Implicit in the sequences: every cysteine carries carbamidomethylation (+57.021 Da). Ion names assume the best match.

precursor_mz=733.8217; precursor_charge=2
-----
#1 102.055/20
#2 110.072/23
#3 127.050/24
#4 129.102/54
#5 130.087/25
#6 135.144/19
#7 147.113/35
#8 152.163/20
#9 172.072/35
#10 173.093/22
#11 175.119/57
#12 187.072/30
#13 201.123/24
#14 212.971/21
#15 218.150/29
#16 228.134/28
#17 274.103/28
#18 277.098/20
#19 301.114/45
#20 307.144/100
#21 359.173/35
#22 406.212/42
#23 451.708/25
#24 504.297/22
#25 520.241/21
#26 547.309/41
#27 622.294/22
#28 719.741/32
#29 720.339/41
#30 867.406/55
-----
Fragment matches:
* 307.144 = y2+
* 867.406 = y7+
* 129.102 = y1-H2O+
* 301.114 = b3+
* 406.212 = y3+
* 720.339 = y6+
* 172.072 = b2+
* 147.113 = y1+
* 130.087 = y1-NH3+
* 102.055 = E immonium
Call: NGENGQFANEVCK
Confidence in the match: 99%
Other candidates: none found
Modifications: only the fixed ones
Monoisotopic mass: 1465.6256 Da
Precursor error: +2.2 ppm
Explained intensity: 45%
Backbone bonds with an ion: 7 of 12
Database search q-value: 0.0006
Observed mass: 1465.629 Da
Stretches of unproven order: N1-G2, N4-Q6, A8-E10

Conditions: The protease used was trypsin. Tandem mass spectra were obtained by HCD.